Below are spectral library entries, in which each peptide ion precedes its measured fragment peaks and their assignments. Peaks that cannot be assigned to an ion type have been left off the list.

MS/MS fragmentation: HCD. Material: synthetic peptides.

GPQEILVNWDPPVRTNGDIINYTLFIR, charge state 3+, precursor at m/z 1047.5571
101.07 15 imm(Q)
127.09 12 a2+
175.12 14 y1+
226.12 20 int(PQ)
283.14 35 b3+
355.16 18 int(PQE)
384.19 12 a4+
394.17 13 b4-H2O+
395.16 14 b4-NH3+
412.18 90 b4+
497.27 55 a5+
507.26 32 b5-H2O+
508.25 23 b5-NH3+
525.27 119 b5+
610.36 26 a6+
620.34 19 b6-H2O+
638.35 102 b6+
709.43 20 a7+
719.41 16 b7-H2O+
737.42 126 b7+
834.44 25 b8-NH3+
848.46 35 y14++
848.96 44 y14++ M+1
851.46 29 b8+
926.51 24 y7+
946.52 15 y16++
947.03 32 y16++ M+1
986.54 23 y17-NH3++
995.05 605 y17++
995.55 999 y17++ M+1
1020.51 31 b9-NH3+
1037.54 29 b9+
1041.88 39 prec-NH3+++
1042.22 94 prec-NH3+++ M+1
1052.56 68 y18++
1053.06 110 y18++ M+1
1135.54 21 b10-NH3+
1145.61 49 y19++
1146.11 111 y19++ M+1
1152.56 84 b10+
1252.16 78 y21++
1252.66 215 y21++ M+1
1308.70 71 y22++
Est. probability: 99%